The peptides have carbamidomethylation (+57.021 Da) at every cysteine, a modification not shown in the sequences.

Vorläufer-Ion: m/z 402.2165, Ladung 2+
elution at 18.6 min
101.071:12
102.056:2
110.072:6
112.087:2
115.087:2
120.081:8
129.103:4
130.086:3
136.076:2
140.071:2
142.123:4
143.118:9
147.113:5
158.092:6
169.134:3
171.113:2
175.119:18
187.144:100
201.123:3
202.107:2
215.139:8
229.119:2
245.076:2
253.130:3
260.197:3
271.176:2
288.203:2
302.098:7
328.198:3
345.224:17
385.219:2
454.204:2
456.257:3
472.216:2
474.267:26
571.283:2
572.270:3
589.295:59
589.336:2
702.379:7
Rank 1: TLDEGIR, 0.99
Modifications: none
Calculated mass: 802.4185 Da
Precursor mass error: -0.0 ppm
Intensity explained: 82%
Cleavages seen: 6 of 6
From protein: Tubulointerstitial nephritis antigen-like (TINAGL1, Q9GZM7)
Taxon: Homo sapiens
Residues whose order the peaks leave open: none
Peaks accounted for: [(102.056, "Imm-E"), (112.087, "Imm-R-NH3"), (143.118, "internal-GI-CO"), (158.092, "y1-NH3"), (171.113, "internal-GI"), (175.119, "y1"), (187.144, "a2"), (201.123, "internal-LD-CO"), (215.139, "b2"), (229.119, "internal-LD"), (245.076, "internal-DE"), (271.176, "y2-NH3"), (288.203, "y2"), (302.098, "internal-DEG"), (328.198, "y3-NH3"), (345.224, "y3"), (456.257, "y4-H2O"), (474.267, "y4"), (571.283, "y5-H2O"), (572.270, "y5-NH3"), (589.295, "y5"), (702.379, "y6")]

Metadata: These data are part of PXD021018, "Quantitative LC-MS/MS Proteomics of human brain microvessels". Taxonomy: Homo sapiens. Sample conditions: material: brain microvessels; extract: tryptic peptides (FASP). The proteins underwent trypsin digestion. Setup: Q Exactive HF, HCD.